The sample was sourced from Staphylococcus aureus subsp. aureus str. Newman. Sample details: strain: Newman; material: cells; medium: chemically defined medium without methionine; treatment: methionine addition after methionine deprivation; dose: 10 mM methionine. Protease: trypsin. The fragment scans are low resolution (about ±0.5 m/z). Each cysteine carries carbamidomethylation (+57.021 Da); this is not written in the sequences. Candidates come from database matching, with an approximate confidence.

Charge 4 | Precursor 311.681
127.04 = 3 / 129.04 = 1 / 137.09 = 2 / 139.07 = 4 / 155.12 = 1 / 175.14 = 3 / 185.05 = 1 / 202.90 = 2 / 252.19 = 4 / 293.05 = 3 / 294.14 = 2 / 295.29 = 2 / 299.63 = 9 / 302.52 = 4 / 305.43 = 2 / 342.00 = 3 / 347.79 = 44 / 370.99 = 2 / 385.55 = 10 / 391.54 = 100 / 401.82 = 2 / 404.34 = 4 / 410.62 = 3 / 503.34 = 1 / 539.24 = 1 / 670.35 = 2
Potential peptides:
- AMR(+10.01)ENEVIK(+8.01)K(+8.01): very high
Chemical formula: C33[13C]18H92N8[15N]8O16S | Monoisotopic mass: 1242.6965 Da | Explained intensity: 77% | Backbone bonds with an ion: 4 of 9 | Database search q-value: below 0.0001 | Neutral mass: 1242.695 Da
Fragment ions:
391.54	y9^3
347.79	y8^3
385.55	y9-18^3
252.19	y4^2
404.34	y3
175.14	a2